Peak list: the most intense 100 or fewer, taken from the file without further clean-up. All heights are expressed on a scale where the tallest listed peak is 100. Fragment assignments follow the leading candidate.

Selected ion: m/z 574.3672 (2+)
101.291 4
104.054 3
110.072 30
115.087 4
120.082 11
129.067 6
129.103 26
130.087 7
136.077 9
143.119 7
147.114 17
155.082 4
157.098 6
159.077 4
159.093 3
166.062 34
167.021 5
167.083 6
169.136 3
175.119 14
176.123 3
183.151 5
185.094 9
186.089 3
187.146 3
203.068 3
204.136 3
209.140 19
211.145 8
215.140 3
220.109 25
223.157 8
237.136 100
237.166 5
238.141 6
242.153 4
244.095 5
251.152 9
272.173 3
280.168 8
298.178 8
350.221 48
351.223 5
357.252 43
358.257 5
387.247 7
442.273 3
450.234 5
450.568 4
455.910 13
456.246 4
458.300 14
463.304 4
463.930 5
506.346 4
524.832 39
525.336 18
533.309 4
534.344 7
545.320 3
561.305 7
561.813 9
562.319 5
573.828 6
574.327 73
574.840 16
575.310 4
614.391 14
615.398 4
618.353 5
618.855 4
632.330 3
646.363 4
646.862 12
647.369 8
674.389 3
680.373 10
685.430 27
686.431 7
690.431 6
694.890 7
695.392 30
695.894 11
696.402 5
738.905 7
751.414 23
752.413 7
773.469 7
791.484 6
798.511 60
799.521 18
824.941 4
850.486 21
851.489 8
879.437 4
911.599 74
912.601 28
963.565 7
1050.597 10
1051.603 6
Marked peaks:
| m/z | ion |
|---|---|
| 147.114 | y1 |
| 357.252 | y3 |
| 458.300 | y4 |
| 614.391 | y6 |
| 685.430 | y7 |
| 798.511 | y8 |
| 911.599 | y9 |
| 524.832 | y10^2 |
| 237.136 | b2 |
| 350.221 | b3 |
| 463.304 | b4 |
| 534.344 | b5 |
| 690.431 | b7 |
| 791.484 | b8 |
| 129.103 | y1-18 |
| 130.087 | y1-17 |
| 773.469 | b8-18 |
| 209.140 | a2 |
| 506.346 | a5 |
| 129.067 | int. AG |
| 157.098 | int. GV |
| 183.151 | int. PL-28 |
| 211.145 | int. PL |
| 223.157 | int. HI-28 |
| 242.153 | int. LAG |
| 251.152 | int. HI |
| 280.168 | int. VTP-18 |
| 298.178 | int. VTP |
| 110.072 | imm H |
| 238.141 | b2+i |
| 351.223 | b3+i |
| 358.257 | y3+i |
| 525.336 | y10^2+i |
| 615.398 | y6+i |
| 686.431 | y7+i |
| 799.521 | y8+i |
| 912.601 | y9+i |
Best match: VHILAGVTPLK (prob. 99%)
Formula: C54H94N14O13
Calculated monoisotopic mass: 1146.7125 Da
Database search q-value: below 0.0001
Neutral mass: 1146.720 Da

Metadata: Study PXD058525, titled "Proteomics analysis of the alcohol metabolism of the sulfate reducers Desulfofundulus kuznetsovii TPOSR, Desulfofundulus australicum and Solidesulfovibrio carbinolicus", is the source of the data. Sample details: material: cells; genotype: wild type; treatment: electron donor: methanol; dose: 20 mM; medium: sulfate basal medium with cobalt and vitamin B12; time: mid-exponential phase. Proteins were proteolysed with trypsin. MS/MS on Orbitrap Exploris 480, fragmentation by HCD.